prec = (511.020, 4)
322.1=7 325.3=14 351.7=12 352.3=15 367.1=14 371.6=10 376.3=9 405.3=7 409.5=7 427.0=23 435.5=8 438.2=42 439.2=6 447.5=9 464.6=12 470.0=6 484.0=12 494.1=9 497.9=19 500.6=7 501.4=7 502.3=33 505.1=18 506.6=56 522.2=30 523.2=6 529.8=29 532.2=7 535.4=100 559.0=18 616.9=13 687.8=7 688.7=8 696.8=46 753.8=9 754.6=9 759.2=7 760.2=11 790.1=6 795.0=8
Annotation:
y13^3+ or b3: 535.4
precursor-18^4+: 506.6
y11^2+ or b10^2+: 696.8
b2: 438.2
y4: 522.2
b9^3+: 427.0
b1: 367.1
b4^2+: 325.3
y10^2+: 616.9
b11^2+: 760.2
y12^2+: 753.8
y3: 435.5
b12-18^2+: 795.0
y2: 322.1
b5^2+: 405.3
y4 M+1: 523.2
b2 M+1: 439.2
Rank 1: [+229.1629]-HAPNC[+57.0215]TRPDLQSLFR 99%
Chemical formula: C85[13C]4H142N27[15N]O25S; Calculated mass: 2040.0526 Da; Explained intensity: 59%; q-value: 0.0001; Protein: MKIAA4127 protein (Bltp3a, Q570Z6); Residues: 701-715; Protein's organism: Mus musculus; Observed mass: 2040.051 Da

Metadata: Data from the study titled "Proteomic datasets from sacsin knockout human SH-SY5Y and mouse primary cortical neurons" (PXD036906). Organism of origin: Mus musculus. The digestion used trypsin. These are CID spectra. Fragment tolerance: 0.5 m/z.